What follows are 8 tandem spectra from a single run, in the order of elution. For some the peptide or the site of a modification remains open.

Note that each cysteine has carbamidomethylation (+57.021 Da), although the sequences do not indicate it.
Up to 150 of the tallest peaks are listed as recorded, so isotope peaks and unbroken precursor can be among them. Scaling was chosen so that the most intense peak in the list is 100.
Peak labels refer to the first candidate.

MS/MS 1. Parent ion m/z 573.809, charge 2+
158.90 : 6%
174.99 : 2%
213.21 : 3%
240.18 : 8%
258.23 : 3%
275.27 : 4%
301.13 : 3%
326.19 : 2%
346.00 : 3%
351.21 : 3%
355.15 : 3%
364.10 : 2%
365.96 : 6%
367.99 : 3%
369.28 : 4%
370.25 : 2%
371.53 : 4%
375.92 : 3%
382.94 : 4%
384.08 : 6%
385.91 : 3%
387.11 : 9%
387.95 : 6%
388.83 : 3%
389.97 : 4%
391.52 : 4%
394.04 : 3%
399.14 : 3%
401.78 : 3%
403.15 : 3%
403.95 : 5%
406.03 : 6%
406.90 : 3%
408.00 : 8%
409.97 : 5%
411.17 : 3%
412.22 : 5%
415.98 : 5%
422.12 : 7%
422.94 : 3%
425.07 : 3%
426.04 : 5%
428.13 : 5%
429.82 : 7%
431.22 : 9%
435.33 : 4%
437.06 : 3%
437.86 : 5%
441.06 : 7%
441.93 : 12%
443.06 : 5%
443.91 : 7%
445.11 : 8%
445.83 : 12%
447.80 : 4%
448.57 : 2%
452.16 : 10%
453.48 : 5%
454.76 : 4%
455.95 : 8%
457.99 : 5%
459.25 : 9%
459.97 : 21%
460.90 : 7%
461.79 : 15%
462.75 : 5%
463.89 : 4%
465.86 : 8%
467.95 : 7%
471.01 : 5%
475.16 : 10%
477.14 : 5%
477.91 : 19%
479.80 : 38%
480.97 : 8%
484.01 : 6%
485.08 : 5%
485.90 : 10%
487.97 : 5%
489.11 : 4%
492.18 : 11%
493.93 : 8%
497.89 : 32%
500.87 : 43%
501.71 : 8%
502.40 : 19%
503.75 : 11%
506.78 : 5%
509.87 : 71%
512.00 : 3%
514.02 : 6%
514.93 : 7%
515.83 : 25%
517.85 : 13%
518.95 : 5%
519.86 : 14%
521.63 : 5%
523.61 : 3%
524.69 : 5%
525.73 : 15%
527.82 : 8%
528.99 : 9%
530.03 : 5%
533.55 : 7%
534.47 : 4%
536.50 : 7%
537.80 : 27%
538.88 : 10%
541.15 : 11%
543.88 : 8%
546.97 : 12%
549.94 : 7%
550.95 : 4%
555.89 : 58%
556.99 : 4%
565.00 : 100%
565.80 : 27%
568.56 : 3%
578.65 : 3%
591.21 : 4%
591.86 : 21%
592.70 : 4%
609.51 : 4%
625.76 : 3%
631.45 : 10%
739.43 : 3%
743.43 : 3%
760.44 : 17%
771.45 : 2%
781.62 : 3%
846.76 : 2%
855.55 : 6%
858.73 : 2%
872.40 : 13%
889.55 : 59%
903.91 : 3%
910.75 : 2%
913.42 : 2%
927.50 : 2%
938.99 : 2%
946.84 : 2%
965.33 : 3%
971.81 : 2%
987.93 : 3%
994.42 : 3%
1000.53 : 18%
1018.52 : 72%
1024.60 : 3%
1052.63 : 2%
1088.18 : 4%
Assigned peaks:
- y2 +KK, 275.27
- y4 +NL, 502.40
- y5 +E, 631.45
- y6 +E, 760.44
- y7 +E, 889.55
- b3 +RTE, 387.11
- b7, 872.40
- b8 +K, 1000.53
- b8^2+, 500.87
- y6-17, 743.43
- b2-18, 240.18
- b3-18, 369.28
- precursor-18^2+, 565.00
Top candidate: RTEEENLKK - 99%
Formula: C47H83N15O18
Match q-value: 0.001

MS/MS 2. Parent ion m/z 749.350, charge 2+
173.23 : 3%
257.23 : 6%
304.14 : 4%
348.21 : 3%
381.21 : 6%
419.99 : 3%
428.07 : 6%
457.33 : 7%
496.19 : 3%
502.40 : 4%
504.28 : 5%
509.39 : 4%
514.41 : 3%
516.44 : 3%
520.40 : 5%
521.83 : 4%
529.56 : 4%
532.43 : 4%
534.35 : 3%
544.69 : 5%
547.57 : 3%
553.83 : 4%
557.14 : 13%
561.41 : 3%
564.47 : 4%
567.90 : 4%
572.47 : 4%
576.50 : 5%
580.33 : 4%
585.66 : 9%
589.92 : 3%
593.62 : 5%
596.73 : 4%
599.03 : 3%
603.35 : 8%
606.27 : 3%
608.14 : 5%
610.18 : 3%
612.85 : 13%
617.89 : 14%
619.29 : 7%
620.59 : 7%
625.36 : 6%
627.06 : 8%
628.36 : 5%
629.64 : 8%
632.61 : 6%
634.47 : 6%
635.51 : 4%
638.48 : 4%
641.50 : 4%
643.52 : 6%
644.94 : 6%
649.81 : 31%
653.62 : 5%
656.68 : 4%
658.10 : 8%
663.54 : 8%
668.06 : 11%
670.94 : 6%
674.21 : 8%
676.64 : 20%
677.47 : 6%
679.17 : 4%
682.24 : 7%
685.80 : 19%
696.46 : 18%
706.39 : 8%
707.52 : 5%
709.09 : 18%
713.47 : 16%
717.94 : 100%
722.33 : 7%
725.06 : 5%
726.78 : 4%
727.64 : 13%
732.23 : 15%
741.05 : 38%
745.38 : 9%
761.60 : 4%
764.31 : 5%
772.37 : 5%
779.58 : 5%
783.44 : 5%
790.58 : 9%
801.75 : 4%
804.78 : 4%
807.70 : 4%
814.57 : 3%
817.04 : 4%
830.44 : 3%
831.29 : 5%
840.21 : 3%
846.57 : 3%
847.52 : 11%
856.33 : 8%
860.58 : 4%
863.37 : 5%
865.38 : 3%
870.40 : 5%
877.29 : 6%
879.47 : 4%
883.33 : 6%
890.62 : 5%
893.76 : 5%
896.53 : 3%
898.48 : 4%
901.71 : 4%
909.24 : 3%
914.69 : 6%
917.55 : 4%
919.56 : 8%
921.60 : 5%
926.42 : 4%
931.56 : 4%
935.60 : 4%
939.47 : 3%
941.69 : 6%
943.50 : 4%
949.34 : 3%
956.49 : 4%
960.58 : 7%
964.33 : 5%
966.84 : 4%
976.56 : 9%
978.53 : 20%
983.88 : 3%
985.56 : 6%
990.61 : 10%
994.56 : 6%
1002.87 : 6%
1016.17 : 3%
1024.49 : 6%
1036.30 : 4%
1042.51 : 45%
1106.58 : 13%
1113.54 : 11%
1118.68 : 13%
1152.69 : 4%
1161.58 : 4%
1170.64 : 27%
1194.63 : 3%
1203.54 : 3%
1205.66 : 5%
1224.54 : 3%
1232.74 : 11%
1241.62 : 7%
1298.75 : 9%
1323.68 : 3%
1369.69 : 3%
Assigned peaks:
- y2 +ER, 304.14
- y5 +DAE, 619.29
- y7 +LD, 847.52
- y8 +E, 976.56
- y9 +H, 1113.54
- y9^2+, 557.14
- y10 +Q, 1241.62
- y11 +Q, 1369.69
- b2 +KQ, 257.23
- b6, 764.31
- b7 +D, 879.47
- b8 +D, 994.56
- b10 +AE, 1194.63
- b11 +E, 1323.68
Top candidate: KQQHELDDAEER - 90%
Formula: C60H96N20O25
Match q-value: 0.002

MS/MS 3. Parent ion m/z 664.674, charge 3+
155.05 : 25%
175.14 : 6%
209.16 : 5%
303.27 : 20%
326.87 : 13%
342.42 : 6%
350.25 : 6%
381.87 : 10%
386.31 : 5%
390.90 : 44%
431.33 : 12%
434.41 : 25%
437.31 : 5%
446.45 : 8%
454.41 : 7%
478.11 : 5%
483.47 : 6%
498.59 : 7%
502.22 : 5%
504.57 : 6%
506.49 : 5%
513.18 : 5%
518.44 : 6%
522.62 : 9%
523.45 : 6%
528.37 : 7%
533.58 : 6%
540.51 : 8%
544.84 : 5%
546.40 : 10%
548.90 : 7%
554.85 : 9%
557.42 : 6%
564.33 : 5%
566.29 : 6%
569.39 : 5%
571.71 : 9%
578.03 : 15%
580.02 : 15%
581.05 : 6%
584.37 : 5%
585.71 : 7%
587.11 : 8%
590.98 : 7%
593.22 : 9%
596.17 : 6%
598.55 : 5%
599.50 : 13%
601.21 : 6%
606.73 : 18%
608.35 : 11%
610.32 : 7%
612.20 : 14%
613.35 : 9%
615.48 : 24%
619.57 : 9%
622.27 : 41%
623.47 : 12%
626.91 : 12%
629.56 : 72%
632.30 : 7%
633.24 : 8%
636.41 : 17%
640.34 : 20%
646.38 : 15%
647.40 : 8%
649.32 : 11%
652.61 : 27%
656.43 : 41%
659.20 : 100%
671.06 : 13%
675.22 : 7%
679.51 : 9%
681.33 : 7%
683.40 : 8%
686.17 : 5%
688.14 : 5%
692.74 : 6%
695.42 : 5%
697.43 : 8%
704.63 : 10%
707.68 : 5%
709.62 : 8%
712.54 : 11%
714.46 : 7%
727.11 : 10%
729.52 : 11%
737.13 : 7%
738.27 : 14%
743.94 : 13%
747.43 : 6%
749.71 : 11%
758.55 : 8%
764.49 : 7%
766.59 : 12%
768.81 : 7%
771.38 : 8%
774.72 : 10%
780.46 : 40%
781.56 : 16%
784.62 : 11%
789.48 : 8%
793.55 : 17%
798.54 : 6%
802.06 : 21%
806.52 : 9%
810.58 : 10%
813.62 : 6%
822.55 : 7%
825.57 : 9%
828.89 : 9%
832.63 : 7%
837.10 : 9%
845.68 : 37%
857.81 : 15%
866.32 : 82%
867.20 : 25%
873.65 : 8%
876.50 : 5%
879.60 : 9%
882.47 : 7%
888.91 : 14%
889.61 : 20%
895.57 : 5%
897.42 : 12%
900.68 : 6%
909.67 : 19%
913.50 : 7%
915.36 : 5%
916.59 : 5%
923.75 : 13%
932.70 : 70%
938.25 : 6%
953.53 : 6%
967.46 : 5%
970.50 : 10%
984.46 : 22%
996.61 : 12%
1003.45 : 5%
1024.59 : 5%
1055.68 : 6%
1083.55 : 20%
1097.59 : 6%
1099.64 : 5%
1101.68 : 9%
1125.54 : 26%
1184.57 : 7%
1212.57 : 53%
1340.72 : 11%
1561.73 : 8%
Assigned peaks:
- y12^2+, 606.73
- y13^2+ +E, 671.06
- y18^2+, 932.70
- y18^3+, 622.27
- b6, 652.61
- b10, 996.61
- y17-18^2+, 866.32
- b7-17, 764.49
- b9 or b18^2+, 909.67
Top candidate: QDPVDPEAGSVPDAIRAVR - 35%

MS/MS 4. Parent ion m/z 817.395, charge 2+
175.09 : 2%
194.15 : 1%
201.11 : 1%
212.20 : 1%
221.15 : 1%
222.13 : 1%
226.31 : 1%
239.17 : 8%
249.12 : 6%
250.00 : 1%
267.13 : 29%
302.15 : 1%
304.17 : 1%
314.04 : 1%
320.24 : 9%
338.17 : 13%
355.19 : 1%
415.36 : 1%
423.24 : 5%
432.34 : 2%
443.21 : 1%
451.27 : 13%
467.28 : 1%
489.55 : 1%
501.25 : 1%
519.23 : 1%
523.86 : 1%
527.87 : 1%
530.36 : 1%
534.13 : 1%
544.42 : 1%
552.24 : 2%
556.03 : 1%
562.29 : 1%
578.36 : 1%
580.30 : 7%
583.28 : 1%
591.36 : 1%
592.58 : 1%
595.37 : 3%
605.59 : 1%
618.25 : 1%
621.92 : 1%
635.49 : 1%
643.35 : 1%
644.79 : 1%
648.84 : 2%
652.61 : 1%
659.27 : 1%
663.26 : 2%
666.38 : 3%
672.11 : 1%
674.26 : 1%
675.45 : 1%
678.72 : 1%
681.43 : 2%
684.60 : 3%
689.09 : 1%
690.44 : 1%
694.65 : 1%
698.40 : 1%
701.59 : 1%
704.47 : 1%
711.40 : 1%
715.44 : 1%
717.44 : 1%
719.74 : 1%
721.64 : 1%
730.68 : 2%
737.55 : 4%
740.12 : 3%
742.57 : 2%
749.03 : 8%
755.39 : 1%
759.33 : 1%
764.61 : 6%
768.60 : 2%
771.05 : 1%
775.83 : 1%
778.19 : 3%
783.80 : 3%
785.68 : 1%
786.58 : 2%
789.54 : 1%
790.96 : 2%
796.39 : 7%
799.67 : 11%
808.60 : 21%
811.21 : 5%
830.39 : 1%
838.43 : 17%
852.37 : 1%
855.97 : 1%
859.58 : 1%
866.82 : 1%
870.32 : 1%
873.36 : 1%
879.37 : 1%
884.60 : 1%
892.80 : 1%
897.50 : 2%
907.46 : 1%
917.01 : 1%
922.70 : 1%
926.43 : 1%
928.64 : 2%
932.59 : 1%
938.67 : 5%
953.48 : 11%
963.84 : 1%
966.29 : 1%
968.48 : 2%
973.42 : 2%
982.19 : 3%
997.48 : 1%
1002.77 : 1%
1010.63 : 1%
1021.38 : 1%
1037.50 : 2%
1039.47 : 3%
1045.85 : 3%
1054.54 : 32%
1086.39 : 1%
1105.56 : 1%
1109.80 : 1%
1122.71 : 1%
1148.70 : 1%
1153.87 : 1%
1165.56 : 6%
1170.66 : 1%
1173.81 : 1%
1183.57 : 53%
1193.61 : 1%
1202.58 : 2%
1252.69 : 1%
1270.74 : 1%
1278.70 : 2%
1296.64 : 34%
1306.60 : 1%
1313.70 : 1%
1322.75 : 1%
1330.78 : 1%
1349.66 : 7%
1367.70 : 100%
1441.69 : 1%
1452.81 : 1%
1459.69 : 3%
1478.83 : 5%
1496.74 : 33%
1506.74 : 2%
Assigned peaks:
- y1 +R, 175.09
- y3 +KE, 432.34
- y4 +Y, 595.37
- y5 +A, 666.38
- y6 +A, 737.55
- y7 +T, 838.43
- y8 +D, 953.48
- y9 +T, 1054.54
- y10 +E, 1183.57
- y11 +I, 1296.64
- y11^2+, 648.84
- y12 +A, 1367.70
- y12^2+, 684.60
- y13 +E, 1496.74
- y13^2+, 749.03
- b2 +HE, 267.13
- b3 +A, 338.17
- b4 +I, 451.27
- b5 +E, 580.30
- b7 +TD, 796.39
- b10 +TAA, 1039.47
- b11 +Y, 1202.58
- b13 +KE, 1459.69
- y10-18, 1165.56
- y12-18, 1349.66
- y13-18, 1478.83
- b2-18, 249.12
- b3-18, 320.24
- b6-18, 663.26
- a2, 239.17
- a4, 423.24
- precursor-18^2+, 808.60
Top candidate: HEAIETDTAAYKER - 99%
Formula: C69H108N20O26
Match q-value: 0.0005

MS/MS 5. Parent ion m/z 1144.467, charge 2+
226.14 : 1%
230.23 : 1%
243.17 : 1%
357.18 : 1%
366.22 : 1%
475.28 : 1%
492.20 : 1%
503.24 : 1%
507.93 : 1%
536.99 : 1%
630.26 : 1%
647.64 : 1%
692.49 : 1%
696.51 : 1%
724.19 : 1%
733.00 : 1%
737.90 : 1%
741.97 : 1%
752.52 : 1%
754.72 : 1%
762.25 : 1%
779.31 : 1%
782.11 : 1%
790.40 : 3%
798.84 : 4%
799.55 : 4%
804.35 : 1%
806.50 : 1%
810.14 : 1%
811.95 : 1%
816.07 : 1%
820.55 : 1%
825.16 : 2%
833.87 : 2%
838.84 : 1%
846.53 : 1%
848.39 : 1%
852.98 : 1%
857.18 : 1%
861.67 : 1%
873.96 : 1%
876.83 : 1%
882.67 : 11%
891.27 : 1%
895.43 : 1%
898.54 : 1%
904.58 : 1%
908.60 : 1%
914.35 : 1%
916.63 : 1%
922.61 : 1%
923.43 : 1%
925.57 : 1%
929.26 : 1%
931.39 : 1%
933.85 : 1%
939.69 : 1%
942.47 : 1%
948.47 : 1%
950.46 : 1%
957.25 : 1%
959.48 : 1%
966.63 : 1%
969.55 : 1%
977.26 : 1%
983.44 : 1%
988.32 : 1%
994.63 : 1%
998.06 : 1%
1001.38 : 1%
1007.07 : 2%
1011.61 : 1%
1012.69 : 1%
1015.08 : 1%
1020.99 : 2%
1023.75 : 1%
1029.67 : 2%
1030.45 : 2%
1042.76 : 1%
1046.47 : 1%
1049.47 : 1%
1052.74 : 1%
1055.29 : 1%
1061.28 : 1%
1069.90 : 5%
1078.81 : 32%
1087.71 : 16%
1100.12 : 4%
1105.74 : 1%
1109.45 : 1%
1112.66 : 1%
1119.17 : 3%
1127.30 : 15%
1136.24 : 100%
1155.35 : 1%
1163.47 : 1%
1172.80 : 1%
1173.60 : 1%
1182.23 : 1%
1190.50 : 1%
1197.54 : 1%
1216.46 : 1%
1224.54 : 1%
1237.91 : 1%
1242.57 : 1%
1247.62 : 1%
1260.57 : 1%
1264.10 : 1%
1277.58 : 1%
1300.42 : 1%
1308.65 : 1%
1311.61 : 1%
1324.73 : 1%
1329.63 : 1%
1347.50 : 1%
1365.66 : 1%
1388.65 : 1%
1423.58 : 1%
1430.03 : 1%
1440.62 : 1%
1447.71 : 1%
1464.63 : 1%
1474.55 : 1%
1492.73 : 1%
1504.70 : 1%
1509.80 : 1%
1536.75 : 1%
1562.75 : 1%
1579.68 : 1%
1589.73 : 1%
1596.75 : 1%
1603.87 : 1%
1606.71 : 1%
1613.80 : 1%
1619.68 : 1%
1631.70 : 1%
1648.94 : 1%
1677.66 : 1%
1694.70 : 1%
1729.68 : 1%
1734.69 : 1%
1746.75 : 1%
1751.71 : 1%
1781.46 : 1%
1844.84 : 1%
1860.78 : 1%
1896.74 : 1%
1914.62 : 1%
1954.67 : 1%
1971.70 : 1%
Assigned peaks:
- y13^2+, 798.84
- y19^2+, 1087.71
- b15^2+, 825.16
- b16^2+ +D, 882.67
- a11, 1127.30
- b19^2+ or y19-18^2+, 1078.81
Top candidate: NQGGYGDRYSGSSYRDNYDN - 99%
Formula: C94H130N30O38
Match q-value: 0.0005

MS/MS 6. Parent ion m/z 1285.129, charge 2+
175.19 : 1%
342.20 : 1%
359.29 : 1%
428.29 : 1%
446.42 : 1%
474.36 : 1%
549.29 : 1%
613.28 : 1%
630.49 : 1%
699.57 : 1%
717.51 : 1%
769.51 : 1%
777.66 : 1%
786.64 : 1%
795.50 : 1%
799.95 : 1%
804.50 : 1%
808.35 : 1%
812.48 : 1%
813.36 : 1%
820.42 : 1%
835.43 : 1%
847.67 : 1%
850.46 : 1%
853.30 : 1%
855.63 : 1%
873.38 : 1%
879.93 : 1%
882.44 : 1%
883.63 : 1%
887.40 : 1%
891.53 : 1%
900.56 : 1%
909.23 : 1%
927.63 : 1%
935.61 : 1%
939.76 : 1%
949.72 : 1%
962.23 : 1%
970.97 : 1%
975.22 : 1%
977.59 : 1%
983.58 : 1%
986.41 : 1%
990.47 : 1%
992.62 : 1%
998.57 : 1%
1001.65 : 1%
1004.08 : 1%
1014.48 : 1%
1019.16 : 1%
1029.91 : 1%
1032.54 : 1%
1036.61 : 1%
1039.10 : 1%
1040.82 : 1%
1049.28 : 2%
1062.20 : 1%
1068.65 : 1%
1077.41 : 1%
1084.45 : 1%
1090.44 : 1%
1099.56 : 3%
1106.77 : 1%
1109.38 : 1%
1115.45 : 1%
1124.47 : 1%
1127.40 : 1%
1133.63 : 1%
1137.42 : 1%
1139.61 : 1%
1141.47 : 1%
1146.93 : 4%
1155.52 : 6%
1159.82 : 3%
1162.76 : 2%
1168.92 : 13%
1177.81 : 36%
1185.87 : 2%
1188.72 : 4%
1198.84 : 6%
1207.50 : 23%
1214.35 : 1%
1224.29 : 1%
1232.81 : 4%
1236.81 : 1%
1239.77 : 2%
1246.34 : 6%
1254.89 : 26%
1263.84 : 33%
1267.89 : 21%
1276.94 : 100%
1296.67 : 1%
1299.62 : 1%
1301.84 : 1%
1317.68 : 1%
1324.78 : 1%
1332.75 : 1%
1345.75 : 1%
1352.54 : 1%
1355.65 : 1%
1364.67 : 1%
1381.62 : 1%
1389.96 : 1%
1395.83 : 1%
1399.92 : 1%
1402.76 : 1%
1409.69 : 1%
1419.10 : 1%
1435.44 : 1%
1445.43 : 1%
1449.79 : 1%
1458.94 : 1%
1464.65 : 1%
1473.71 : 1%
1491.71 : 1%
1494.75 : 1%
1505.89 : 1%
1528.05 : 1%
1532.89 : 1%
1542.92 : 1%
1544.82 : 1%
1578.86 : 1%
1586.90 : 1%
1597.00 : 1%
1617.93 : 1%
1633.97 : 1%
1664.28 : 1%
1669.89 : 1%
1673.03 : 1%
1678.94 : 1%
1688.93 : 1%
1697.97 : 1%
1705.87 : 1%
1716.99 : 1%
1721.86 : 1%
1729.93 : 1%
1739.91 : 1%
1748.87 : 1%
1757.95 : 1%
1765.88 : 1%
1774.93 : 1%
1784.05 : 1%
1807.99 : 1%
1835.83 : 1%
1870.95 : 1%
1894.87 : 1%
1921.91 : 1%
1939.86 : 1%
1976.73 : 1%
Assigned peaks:
- y12, 1188.72
Top candidate: TDTRGTYSTLREPVTSSSPSSPSR - 60%

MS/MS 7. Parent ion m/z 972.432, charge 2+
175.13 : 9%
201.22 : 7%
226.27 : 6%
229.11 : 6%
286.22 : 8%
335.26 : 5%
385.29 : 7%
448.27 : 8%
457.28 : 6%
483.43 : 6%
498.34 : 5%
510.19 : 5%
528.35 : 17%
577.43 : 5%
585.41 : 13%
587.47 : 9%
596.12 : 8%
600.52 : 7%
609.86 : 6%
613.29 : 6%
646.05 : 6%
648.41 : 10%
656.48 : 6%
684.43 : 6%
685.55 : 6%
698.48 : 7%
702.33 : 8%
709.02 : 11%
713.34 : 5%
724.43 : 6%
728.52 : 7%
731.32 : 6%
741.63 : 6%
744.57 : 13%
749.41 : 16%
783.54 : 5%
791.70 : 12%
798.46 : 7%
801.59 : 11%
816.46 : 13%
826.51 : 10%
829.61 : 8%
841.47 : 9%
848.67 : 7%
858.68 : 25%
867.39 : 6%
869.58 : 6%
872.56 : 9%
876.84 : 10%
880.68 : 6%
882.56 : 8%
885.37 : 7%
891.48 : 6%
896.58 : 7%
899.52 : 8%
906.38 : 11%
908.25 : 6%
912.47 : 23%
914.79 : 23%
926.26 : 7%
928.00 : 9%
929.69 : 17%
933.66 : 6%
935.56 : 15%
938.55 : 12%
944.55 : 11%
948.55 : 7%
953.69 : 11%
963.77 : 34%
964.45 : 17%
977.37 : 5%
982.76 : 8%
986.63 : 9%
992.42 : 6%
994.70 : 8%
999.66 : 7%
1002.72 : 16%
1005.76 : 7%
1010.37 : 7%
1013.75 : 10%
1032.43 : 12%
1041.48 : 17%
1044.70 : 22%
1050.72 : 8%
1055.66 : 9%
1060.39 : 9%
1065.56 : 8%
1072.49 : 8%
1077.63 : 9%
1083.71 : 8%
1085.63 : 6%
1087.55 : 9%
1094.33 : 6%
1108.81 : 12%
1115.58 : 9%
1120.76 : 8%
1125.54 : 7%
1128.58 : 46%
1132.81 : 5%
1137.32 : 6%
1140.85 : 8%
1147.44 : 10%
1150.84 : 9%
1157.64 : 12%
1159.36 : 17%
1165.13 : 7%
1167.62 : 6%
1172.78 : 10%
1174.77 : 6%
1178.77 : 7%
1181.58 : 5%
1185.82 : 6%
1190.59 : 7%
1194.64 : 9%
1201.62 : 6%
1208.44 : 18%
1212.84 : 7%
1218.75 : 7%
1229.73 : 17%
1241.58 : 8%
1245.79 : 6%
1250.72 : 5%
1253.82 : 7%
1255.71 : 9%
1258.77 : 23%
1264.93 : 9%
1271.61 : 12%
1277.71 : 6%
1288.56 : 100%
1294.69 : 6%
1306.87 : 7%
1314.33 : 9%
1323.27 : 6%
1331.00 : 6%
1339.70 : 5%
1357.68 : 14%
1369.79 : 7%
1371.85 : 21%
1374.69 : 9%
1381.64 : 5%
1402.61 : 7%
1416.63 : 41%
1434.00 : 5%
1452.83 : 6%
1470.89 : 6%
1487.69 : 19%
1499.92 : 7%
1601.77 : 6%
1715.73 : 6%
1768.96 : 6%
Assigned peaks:
- y1 +R, 175.13
- y2 +C, 335.26
- y3 +I, 448.27
- y4 +E, 577.43
- y5 +A, 648.41
- y6 +T, 749.41
- y7 +Y, 912.47
- y8 +E, 1041.48
- y9 +S, 1128.58
- y10 +C, 1288.56
- y11 +K, 1416.63
- y11^2+, 709.02
- y12 +A, 1487.69
- y12^2+, 744.57
- y13 +N, 1601.77
- y13^2+, 801.59
- y15 +GG, 1715.73
- y15^2+, 858.68
- b2 +DL, 229.11
- b3 +G, 286.22
- b5 +GN, 457.28
- b6 +A, 528.35
- b7 +K, 656.48
- b8 +C, 816.46
- b10 +SE, 1032.43
- y6-18, 731.32
- b6-18, 510.19
- b8-18, 798.46
- a2, 201.22
- precursor-18^2+, 963.77
Top candidate: DLGGNAKCSEYTAEICR - 99%
Formula: C78H126N24O30S2
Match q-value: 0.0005

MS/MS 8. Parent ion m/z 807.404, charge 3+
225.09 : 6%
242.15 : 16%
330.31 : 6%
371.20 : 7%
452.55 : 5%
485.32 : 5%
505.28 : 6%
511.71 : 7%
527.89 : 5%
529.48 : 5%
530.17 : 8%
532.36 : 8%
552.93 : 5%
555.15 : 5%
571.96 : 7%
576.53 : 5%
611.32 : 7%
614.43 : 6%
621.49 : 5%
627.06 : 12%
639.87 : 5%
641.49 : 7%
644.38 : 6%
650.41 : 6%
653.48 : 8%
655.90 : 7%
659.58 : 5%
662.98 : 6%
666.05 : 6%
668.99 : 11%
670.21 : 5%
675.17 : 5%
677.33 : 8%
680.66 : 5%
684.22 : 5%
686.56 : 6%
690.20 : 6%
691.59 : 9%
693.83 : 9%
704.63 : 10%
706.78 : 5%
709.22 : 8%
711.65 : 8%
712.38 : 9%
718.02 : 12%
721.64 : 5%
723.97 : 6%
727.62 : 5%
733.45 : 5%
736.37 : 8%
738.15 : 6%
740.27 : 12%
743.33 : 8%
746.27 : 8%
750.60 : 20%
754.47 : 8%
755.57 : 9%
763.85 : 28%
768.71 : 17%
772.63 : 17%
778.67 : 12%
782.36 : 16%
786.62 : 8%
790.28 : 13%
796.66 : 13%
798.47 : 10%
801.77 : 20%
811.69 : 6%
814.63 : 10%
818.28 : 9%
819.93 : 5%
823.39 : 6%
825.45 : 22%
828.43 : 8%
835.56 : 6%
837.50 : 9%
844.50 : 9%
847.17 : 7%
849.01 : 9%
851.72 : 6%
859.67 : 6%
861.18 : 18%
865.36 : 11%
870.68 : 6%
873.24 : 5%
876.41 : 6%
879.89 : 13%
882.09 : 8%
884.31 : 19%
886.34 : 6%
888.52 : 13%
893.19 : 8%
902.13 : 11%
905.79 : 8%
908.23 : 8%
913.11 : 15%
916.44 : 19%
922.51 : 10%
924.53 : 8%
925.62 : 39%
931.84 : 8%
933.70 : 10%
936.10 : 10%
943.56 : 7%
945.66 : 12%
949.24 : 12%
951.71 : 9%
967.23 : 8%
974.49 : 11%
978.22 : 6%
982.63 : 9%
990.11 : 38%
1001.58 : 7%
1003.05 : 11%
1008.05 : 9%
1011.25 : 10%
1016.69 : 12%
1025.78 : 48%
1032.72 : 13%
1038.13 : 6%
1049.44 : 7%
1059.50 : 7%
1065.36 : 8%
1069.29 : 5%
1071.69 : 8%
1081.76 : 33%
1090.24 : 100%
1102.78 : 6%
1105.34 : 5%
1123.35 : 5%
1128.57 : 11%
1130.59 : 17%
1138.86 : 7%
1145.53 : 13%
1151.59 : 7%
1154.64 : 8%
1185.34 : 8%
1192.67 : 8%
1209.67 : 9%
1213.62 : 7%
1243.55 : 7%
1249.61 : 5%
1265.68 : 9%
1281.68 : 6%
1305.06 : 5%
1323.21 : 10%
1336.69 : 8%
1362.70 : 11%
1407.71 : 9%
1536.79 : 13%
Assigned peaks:
- y4, 505.28
- y10, 1151.59
- y11 +N, 1265.68
- y12 +A, 1336.69
- y12^2+, 668.99
- y13 +A, 1407.71
- y13^2+, 704.63
- y14 +E, 1536.79
- y15^2+ +I, 825.45
- y16^2+ +A, 861.18
- y17^2+ +E, 925.62
- y18^2+ +E, 990.11
- y19^2+ +A, 1025.78
- y20^2+ +E, 1090.24
- b2 +LQ, 242.15
- b3 +E, 371.20
- b8, 884.31
- b17^2+, 902.13
- b2-17, 225.09
- b21-18^2+, 1128.57
- precursor-18^3+, 801.77
Top candidate: LQEAEEAIEAANAKCSSLEKTK - 99%
Formula: C100H170N28O39S
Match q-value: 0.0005

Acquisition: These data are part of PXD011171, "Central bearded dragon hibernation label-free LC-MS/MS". Derived from Pogona vitticeps. The enzyme used for digestion was trypsin. Mass spectrometer: Orbitrap Fusion Lumos. Fragment tolerance: 0.5 m/z.